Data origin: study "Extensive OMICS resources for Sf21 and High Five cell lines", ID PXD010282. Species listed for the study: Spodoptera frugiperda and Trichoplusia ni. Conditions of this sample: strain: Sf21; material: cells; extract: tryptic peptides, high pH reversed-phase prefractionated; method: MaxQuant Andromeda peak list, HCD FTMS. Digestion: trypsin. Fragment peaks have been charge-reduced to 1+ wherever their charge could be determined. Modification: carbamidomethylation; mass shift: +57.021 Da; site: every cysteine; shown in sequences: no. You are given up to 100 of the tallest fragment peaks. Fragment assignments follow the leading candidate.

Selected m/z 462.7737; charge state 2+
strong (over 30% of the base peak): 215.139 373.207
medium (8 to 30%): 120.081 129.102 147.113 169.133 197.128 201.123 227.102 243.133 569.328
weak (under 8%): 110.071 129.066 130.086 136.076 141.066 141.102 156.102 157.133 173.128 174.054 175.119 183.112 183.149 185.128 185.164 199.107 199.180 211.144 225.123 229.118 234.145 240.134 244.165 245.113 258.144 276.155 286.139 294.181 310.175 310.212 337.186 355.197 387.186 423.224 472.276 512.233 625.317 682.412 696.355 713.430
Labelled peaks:
147.113  y1 +K
276.155  y2 +E
373.207  y3 +P
472.276  y4 +V
569.328  y5 +P
682.412  y6 +I
243.133  b2 +EL
129.102  y1-H2O
130.086  y1-NH3
258.144  y2-H2O
355.197  y3-H2O
225.123  b2-H2O
215.139  a2
169.133  internal PV-CO
183.149  internal IP-CO
197.128  internal PV
199.107  internal PE-CO
211.144  internal IP
227.102  internal PE
294.181  internal PVP
310.212  internal IPV
423.224  internal PVPE
Candidate: ELIPVPEK
Conf.: 99%
Modified residues: none; Theoretical neutral mass: 923.5328 Da; Explained intensity: 76%; Neutral mass: 923.533 Da; Stretches of unproven order: E1-L2